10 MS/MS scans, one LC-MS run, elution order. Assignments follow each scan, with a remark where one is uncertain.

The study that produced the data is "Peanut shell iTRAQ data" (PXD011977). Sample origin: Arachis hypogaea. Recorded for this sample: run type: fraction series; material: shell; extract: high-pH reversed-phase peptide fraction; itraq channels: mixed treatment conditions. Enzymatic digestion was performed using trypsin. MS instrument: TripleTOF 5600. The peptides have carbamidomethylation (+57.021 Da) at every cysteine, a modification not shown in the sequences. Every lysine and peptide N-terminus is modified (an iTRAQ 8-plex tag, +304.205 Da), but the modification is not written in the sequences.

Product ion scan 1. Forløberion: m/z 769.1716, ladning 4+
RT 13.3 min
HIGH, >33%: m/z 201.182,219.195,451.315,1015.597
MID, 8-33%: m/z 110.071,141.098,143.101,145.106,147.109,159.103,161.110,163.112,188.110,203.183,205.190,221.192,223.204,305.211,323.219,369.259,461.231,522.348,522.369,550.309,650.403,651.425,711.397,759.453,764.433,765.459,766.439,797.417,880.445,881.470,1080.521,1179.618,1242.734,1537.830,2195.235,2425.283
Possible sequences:
1. KYDLNFKEEN(deam)NN(deam)GAAK (30%)
2. KYDLNFKEENN(deam)N(deam)GAAK (20%)
3. KYDLN(deam)FKEENNN(deam)GAAK (10%)
Fragment matches for the first candidate:
y1+ +K: 451.32
y2+ +A: 522.35
y4+ +GA: 650.40
b1++ +K: 369.26
b3+ +YD: 1015.60
b5+ +LN: 1242.73
b10+: 2195.24
tag ion: 305.21

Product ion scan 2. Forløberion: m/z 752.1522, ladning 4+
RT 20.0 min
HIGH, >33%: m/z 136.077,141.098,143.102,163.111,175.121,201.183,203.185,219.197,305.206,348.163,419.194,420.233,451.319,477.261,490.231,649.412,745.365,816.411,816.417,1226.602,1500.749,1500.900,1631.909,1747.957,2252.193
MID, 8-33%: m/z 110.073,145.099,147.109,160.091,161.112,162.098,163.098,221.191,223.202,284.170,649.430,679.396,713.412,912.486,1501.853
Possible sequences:
1. N(deam)GPGNALTN(deam)LDSSTPDKFDK (70%)
2. N(deam)GPGNALTNLDSSTPDKFDK as its M+1 isotope (20%)
Taxon: Arachis hypogaea
Fragment matches for the first candidate:
y1+ +K: 451.32
y3+ +FD: 713.41
y6++ +PDK: 679.40
y10+: 1747.96
b1+ +N(deam): 420.23
b2+ +G: 477.26
b5+ +PGN: 745.37
b6+ +A: 816.42
b7-NH3+: 912.49

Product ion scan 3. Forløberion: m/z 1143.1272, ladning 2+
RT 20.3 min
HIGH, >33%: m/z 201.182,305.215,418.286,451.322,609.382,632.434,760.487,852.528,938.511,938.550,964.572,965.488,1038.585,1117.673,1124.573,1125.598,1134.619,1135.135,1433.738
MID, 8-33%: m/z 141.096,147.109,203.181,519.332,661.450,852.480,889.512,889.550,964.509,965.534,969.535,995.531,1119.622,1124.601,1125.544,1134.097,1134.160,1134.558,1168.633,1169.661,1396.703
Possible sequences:
1. LTIQEIDNSN(deam)GSVSAK (55%)
Fragment matches:
y1+ +K: 451.32
y3+ +SA: 609.38
y9+: 1168.63
y11+ +ID: 1396.70
b3+ +LTI: 632.43
b4+ +Q: 760.49
b5+ +E: 889.51
b10+: 1433.74
precursor-NH3++: 1134.62

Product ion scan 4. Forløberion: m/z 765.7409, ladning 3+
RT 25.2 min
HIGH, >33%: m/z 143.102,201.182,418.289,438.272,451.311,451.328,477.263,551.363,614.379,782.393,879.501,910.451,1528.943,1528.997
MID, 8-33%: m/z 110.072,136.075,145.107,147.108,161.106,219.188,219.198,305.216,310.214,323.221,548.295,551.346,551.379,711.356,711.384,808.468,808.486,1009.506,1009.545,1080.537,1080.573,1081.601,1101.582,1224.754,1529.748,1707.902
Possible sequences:
1. GN(deam)AYAQVAIGTDDVYK as its M+1 isotope (75%)
Fragment matches:
y1+ +K: 451.31
y2+ +Y: 614.38
y7+: 1101.58
b2+ +GN(deam): 477.26
b3+ +A: 548.30
b4+ +Y: 711.36
b5+ +A: 782.39
b6+ +Q: 910.45
b7+ +V: 1009.55
b8+ +A: 1080.57
immonium Y: 136.08

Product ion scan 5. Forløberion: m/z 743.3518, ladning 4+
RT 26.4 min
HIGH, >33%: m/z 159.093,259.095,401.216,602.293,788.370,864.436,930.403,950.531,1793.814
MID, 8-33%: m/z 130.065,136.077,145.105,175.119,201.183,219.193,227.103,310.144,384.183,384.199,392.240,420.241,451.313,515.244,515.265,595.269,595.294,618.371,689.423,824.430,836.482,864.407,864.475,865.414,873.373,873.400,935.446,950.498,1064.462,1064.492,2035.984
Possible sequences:
1. SATGQDPRPEDYN(deam)GIEFWSNPER (65%)
2. SATGQDPR(cit)PEDYNGIEFWSNPER (5%)
Fragment matches for the first candidate:
y1+ +R: 175.12
y3+ +PE: 401.22
y4+ +N: 515.27
y5+ +S: 602.29
y6+ +W: 788.37
y7+ +F: 935.45
y8+ +E: 1064.49
b1+ +S: 392.24
b6+: 864.44
b14+: 1793.81
b16+ +IE: 2035.98
y3-NH3+: 384.18
PE internal: 227.10
immonium Y: 136.08
immonium W: 159.09

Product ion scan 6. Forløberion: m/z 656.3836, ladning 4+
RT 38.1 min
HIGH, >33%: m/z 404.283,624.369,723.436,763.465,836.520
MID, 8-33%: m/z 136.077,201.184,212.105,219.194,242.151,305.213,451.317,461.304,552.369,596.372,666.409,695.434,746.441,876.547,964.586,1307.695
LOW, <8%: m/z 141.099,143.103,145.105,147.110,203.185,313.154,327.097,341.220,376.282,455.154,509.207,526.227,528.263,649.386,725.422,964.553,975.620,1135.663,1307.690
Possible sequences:
1. VGYVIQGNN(deam)GVAGIVLPNTK (90%)
2. VGYVIQGN(deam)NGVAGIVLPNTK (5%)
Precursor error: +1.9 ppm
Taxon: Arachis hypogaea
Fragment matches for the first candidate:
y1+ +K: 451.32
y2+ +T: 552.37
y3+ +N: 666.41
y4+ +P: 763.47
y5+ +L: 876.55
y6+ +V: 975.62
b1+ +V: 404.28
b2+ +G: 461.30
b3+ +Y: 624.37
b4+ +V: 723.44
b5+ +I: 836.52
b6+ +Q: 964.59
b8+ +GN: 1135.66
b10+ +N(deam)G: 1307.69
y3-NH3+: 649.39
y4-NH3+: 746.44
a1+: 376.28
a3+: 596.37
PN internal: 212.11
IQ internal: 242.15
PNT internal: 313.15
VIQ internal: 341.22
immonium Y: 136.08
tag ion: 305.21

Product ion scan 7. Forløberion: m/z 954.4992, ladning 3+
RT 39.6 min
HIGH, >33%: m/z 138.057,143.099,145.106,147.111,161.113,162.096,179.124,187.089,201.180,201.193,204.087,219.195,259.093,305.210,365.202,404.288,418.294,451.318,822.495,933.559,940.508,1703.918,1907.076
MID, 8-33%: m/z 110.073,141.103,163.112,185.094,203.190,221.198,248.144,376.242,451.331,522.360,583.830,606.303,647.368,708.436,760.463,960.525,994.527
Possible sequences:
1. IFRPDNFVFGQNGAGNN(deam)WAK (40%)
2. IFRPDNFVFGQNGAGN(deam)NWAK (30%)
3. IFRPDNFVFGQN(deam)GAGNNWAK (10%)
Fragment matches for the first candidate:
y1+ +K: 451.32
y2+ +A: 522.36
y3+ +W: 708.44
y6+ +GNN(deam): 994.53
b1+ +I: 418.29
b5+: 933.56
b8++ +NFV: 647.37

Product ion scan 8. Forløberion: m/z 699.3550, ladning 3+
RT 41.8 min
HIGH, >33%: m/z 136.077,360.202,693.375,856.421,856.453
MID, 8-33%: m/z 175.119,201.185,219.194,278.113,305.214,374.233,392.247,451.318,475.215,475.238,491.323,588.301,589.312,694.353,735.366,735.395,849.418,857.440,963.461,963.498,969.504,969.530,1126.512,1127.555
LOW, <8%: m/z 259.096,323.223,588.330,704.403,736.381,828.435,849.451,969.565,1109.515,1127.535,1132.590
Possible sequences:
1. SVSDYLYNNFLN(deam)GQR as its M+1 isotope (90%)
Taxon: Arachis hypogaea
Fragment matches:
y1+ +R: 175.12
y3+ +GQ: 360.20
y5+ +LN(deam): 588.30
y6+ +F: 735.37
y7+ +N: 849.42
y8+ +N: 963.46
y9+ +Y: 1126.51
b1+ +S: 392.25
b4+ +VSD: 693.38
b5+ +Y: 856.42
b6+ +L: 969.53
b7+ +Y: 1132.59
y9-NH3+: 1109.52
a5+: 828.44
YN internal: 278.11
immonium Y: 136.08
tag ion: 305.21

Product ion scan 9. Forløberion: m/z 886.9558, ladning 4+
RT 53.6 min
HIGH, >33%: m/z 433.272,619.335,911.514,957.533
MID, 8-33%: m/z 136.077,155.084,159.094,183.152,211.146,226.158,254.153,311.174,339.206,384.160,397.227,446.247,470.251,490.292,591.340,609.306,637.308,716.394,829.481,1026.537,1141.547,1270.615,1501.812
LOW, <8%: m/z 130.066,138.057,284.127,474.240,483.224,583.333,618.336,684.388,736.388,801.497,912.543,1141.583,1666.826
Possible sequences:
1. QGEPLQPGVGYYVWPLWEDN(deam)GGLTLGHTR (99%)
Precursor error: +6.0 ppm
Fragment matches:
y4+: 470.25
y5+ +L: 583.33
y6+ +T: 684.39
y9+ +GGL: 911.51
y10+ +N(deam): 1026.54
y11+ +D: 1141.55
y12+ +E: 1270.62
y15+ +PLW: 1666.83
b1+ +Q: 433.27
b2+ +G: 490.29
b3+ +E: 619.34
b4+ +P: 716.39
b5+ +L: 829.48
b6+ +Q: 957.53
a3+: 591.34
PG internal: 155.08
PL-CO internal: 183.15
PL internal: 211.15
PGV internal: 254.15
GEP internal: 284.13
PGVG internal: 311.17
PLQ internal: 339.21
GYY internal: 384.16
WPL internal: 397.23
PGVGY internal: 474.24
VGYY internal: 483.22
immonium Y: 136.08
immonium W: 159.09

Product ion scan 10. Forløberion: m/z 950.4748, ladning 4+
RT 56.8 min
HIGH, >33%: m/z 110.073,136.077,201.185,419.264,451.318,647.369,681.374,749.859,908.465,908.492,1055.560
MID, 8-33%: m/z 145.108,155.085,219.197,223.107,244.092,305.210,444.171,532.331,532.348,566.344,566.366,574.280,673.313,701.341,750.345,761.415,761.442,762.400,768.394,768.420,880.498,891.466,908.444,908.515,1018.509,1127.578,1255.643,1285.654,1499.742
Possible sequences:
1. NIDNFFAENEMLAFSMHVVPGISYSN(deam)DK (90%)
Precursor error: +4.5 ppm
Taxon: Arachis hypogaea
Fragment matches:
y1+ +K: 451.32
y2+ +D: 566.34
y3+ +N(deam): 681.37
y4+ +S: 768.39
y6+ +SY: 1018.51
y9+ +PGI: 1285.65
b2+ +NI: 532.33
b3+ +D: 647.37
b4+ +N: 761.42
b5+ +F: 908.47
b6+ +F: 1055.56
b8+ +AE: 1255.64
b5-NH3+: 891.47
EN internal: 244.09
AENE internal: 444.17
immonium H: 110.07
immonium Y: 136.08